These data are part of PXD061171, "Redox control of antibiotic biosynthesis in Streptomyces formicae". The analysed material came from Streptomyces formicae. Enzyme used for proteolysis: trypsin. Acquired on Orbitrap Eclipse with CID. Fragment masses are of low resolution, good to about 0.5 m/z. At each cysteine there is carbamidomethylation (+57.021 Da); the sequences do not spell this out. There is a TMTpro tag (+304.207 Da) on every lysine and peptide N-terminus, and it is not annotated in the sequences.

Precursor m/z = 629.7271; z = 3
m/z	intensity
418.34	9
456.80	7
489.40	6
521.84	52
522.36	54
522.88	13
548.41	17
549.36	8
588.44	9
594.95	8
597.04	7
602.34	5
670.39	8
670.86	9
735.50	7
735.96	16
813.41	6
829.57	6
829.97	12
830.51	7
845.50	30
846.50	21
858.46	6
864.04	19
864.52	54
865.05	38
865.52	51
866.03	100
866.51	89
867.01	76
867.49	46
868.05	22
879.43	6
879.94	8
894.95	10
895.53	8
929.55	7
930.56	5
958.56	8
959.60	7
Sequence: LAVQELPQRPK
Probability correct: 90%
Modified residues: only the fixed ones
Molecular formula: C73[13C]14H149N19[15N]4O22
Explained intensity: 19%
Order taken from the database: Q4-E5, P7-R9, P10-K11
Labelled peaks: {"418.34": "b1", "489.40": "b2", "521.84": "y6++", "548.41": "y2", "549.36": "y2 iso1", "588.44": "b3", "670.86": "b9++", "735.50": "y10++", "845.50": "b5", "929.55": "y5", "930.56": "y5 iso1", "958.56": "b6"}